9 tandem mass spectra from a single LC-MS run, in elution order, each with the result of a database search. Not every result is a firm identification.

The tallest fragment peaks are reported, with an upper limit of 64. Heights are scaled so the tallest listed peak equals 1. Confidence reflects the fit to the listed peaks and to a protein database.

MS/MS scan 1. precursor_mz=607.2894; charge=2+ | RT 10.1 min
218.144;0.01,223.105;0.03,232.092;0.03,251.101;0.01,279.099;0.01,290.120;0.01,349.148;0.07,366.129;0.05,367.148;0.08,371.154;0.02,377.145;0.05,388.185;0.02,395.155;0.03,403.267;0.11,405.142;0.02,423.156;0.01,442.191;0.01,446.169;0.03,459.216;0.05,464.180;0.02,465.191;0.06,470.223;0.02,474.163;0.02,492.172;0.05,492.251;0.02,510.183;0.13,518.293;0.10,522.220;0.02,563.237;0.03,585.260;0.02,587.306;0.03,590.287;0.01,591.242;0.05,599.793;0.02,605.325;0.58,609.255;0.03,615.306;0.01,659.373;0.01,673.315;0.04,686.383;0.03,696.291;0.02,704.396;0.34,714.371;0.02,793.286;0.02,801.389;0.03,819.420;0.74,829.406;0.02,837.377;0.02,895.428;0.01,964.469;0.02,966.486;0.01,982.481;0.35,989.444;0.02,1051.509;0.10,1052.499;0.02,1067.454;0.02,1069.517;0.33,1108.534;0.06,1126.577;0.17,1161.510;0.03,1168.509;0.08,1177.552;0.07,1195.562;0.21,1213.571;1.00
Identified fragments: 403.267 = y3, 518.293 = y4, 605.325 = y5, 704.396 = y6, 819.420 = y7, 982.481 = y8, 1069.517 = y9, 232.092 = b3, 395.155 = b4, 510.183 = b5, 609.255 = b6, 696.291 = b7, 1067.454 = b10, 587.306 = y5-H2O, 686.383 = y6-H2O, 964.469 = y8-H2O, 1051.509 = y9-H2O, 1052.499 = y9-NH3, 1108.534 = y10-H2O, 377.145 = b4-H2O, 492.172 = b5-H2O, 591.242 = b6-H2O, 1213.571 = prec, 251.101 = internal SY, 279.099 = internal YD, 366.129 = internal SYD, 388.185 = internal SDK[+57.0215], 459.216 = internal SDK[+57.0215]A
Proposed peptides:
* SGSYDVSDK[+57.0215]AK, 0.70
* something unlisted, 0.30
Neutral mass: 1212.564 Da

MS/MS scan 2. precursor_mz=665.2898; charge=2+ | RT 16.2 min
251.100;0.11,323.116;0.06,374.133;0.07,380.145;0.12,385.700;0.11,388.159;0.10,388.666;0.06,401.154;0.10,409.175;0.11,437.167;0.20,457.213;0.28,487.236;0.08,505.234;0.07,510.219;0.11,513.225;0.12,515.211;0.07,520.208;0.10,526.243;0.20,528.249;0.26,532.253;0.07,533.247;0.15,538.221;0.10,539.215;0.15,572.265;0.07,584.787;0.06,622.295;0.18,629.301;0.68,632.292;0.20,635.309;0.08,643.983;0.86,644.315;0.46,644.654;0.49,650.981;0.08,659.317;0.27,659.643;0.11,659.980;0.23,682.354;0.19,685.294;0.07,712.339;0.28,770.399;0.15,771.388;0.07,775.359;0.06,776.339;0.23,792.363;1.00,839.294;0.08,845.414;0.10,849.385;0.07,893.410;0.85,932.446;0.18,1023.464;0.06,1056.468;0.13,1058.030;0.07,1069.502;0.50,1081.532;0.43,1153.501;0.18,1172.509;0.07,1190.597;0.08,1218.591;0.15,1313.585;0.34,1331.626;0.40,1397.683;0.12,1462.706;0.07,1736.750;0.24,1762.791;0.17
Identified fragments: 457.213 = y4, 528.249 = y5, 629.301 = y6, 792.363 = y7, 893.410 = y8, 1056.468 = y9, 437.167 = b4, 538.221 = b5, 1153.501 = y10-H2O, 520.208 = b5-H2O, 510.219 = a5, 380.145 = internal TDY
Proposed peptides:
* GTDYTYTAD[-18.0106]GQR, 0.85
* something unlisted, 0.15
Modified residues: dehydration on D9 | Error: +1.3 ppm | Intensity explained: 31% | From protein: SusC-like TonB-dependent receptor (Fjoh_0403, A5FMY7) | Residues: 862-873 | Neutral mass: 1328.565 Da

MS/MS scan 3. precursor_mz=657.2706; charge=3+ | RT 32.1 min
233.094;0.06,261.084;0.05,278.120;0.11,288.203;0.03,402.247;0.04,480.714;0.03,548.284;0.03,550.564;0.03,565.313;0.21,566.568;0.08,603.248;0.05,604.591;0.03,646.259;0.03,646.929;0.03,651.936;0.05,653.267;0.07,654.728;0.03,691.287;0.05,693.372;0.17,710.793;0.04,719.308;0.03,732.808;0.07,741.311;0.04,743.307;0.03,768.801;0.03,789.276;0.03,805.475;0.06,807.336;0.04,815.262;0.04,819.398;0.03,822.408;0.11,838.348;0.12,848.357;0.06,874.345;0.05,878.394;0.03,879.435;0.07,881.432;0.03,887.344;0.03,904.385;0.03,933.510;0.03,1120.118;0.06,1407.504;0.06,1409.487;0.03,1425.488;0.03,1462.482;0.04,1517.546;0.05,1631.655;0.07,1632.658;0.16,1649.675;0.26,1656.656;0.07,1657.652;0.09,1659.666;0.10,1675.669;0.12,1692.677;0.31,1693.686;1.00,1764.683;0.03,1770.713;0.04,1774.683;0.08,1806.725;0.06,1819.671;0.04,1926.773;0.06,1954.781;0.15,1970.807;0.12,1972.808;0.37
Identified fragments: 288.203 = y2, 402.247 = y3, 565.313 = y4, 693.372 = y5, 822.408 = y6, 879.435 = y7, 1692.677 = y14, 1806.725 = y15, 548.284 = y4-NH3, 1675.669 = y14-NH3, 838.348 = y14-NH3^2, 261.084 = b2-NH3
Proposed peptides:
* YNPDTGYLNGEQYNIR and an iron(III) ion in place of three protons (+52.911 Da), position not fixed by the fragments, 0.90
From protein: TonB-dependent Receptor Plug Domain (SAMN05444388_10978, A0A1M5S0F2) | Residues: 346-361 | Neutral mass: 1968.790 Da

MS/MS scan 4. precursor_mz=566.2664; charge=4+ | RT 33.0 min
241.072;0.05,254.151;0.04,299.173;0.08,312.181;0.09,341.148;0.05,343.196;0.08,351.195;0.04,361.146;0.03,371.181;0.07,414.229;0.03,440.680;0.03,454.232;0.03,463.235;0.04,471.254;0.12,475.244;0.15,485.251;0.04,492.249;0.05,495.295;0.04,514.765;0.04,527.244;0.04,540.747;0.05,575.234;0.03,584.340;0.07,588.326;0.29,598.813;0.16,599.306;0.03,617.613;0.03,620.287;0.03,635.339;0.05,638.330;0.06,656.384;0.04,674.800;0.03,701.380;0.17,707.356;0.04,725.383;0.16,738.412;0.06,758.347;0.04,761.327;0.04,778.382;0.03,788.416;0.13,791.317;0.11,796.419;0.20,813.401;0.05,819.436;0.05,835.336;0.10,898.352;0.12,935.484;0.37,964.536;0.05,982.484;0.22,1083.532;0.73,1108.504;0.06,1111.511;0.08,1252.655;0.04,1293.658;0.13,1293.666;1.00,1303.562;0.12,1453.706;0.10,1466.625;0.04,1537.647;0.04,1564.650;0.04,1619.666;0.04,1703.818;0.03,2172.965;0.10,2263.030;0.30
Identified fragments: -
Proposed peptides: unidentified
Neutral mass: 2261.036 Da

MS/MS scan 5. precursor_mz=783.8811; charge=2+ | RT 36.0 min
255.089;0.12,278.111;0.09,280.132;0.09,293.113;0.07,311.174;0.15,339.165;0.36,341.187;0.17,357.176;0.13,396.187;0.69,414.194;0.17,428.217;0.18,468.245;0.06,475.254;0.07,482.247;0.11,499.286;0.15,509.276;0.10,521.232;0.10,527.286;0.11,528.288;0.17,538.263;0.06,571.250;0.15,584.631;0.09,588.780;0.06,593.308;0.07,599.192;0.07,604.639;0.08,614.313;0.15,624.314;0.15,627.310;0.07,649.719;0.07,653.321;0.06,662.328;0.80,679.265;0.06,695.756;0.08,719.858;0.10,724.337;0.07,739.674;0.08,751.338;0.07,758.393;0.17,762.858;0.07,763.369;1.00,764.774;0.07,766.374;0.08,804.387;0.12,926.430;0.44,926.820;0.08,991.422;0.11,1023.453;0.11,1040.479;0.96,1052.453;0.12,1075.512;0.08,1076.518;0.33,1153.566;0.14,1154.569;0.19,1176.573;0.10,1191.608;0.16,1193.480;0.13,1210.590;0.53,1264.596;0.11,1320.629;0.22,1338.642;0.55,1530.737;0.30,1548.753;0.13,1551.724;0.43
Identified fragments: 662.328 = y5, 763.369 = y6, 926.430 = y7, 1040.479 = y8, 1153.566 = y9, 1210.590 = y10, 1338.642 = y12, 357.176 = b4, 414.194 = b5, 527.286 = b6, 804.387 = b8, 1023.453 = y8-NH3, 1264.596 = y11-NH3, 1320.629 = y12-H2O, 339.165 = b4-H2O, 396.187 = b5-H2O, 509.276 = b6-H2O, 499.286 = a6, 278.111 = internal NY, 1154.569 = y9 iso1
Proposed peptides:
* EVGAGLNYTYNN[-17.0265]LR, 0.35
* EVGAGLNYTYN[-17.0265]NLR, 0.35
* something unlisted, 0.30
Same sequence; the site is what is uncertain.
Neutral mass: 1565.748 Da

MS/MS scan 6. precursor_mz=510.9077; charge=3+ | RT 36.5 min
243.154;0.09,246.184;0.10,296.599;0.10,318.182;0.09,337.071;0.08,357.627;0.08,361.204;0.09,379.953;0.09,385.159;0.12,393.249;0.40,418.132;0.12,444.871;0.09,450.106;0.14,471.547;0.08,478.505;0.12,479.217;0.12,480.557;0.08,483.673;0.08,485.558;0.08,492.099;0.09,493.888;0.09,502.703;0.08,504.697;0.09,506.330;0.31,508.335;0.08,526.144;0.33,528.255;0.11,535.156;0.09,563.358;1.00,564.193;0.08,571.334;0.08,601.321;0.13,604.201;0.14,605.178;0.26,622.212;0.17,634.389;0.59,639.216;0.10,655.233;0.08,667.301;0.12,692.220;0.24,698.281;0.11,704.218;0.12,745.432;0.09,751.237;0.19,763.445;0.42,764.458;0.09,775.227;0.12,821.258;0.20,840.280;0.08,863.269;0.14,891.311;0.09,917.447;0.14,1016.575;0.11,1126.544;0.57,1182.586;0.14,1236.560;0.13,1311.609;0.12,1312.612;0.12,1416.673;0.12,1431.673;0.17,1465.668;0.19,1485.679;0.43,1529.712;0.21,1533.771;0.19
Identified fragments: 246.184 = y2, 393.249 = y3, 506.330 = y4, 563.358 = y5, 634.389 = y6, 763.445 = y7, 1416.673 = y13, 526.144 = b5, 745.432 = y7-H2O, 1311.609 = y12-H2O, 1312.612 = y12-NH3, 337.071 = b3-H2O, 622.212 = b6-NH3, 751.237 = b7-NH3, 318.182 = internal GLF
Proposed peptides:
* NSEGNLEEAGLFVK, carrying an aluminium ion in place of three protons (+23.958 Da) at an undetermined site, 0.90
From protein: Large ribosomal subunit protein uL22 (rplV, A5FMZ5) | Residues: 79-92 | Neutral mass: 1529.701 Da

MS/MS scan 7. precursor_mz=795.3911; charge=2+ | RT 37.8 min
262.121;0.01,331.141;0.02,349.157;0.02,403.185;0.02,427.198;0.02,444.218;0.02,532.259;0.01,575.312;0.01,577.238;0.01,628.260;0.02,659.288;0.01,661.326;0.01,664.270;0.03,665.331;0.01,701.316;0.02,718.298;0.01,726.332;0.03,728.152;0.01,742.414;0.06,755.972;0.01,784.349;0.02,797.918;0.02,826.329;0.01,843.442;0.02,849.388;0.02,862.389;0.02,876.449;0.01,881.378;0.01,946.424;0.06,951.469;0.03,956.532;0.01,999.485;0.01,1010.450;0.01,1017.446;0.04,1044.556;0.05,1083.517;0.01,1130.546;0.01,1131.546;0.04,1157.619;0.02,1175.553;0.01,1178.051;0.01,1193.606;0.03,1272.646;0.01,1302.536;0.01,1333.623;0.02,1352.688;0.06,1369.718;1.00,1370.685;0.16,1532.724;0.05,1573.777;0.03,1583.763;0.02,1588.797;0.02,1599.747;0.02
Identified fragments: -
Proposed peptides: unassigned
Neutral mass: 1588.768 Da

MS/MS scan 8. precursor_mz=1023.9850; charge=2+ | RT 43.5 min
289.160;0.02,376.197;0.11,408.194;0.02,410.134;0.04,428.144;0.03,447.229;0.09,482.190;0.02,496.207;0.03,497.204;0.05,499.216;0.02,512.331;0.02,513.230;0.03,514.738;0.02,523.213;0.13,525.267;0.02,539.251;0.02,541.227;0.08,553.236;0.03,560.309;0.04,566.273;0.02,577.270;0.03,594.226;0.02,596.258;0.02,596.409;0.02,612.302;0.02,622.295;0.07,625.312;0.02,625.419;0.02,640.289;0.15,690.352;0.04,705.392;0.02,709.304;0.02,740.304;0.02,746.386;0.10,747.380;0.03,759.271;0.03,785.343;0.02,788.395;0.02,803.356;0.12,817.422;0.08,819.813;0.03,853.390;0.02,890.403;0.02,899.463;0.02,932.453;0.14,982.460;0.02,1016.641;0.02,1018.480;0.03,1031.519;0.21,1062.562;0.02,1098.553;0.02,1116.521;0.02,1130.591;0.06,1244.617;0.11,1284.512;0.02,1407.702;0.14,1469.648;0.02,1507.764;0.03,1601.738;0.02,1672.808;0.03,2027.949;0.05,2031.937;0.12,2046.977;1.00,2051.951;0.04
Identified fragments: 289.160 = y2, 376.197 = y3, 447.229 = y4, 560.309 = y5, 746.386 = y7, 817.422 = y8, 932.453 = y9, 1031.519 = y10, 1130.591 = y11, 1244.617 = y12, 1407.702 = y13, 428.144 = b5, 541.227 = b6, 640.289 = b7, 803.356 = b8, 410.134 = b5-H2O, 523.213 = b6-H2O, 622.295 = b7-H2O, 785.343 = b8-H2O, 1469.648 = b15-H2O, 513.230 = a6, 612.302 = a7, 2046.977 = prec
Proposed peptides:
* DGN[-17.0265]GTIVYNVVDAGEIASNR, 0.70
* something unlisted, 0.30
Neutral mass: 2045.955 Da

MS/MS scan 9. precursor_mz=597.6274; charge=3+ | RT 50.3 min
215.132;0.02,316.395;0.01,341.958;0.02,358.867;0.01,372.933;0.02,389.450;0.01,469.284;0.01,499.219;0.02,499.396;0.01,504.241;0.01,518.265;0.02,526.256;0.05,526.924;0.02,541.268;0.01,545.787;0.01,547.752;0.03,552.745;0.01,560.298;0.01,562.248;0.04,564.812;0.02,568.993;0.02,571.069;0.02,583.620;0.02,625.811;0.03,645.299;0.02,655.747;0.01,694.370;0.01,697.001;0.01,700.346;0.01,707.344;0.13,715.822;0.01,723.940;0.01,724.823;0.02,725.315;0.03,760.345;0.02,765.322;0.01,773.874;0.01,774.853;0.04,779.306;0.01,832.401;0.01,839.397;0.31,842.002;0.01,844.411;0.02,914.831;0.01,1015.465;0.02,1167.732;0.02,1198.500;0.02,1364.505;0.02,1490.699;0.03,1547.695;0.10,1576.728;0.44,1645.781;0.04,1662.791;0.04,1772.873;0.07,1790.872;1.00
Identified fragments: -
Proposed peptides: unidentified
Neutral mass: 1789.860 Da

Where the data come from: Sample origin: Flavobacterium johnsoniae. For digestion, trypsin was used. Data acquired on timsTOF Pro.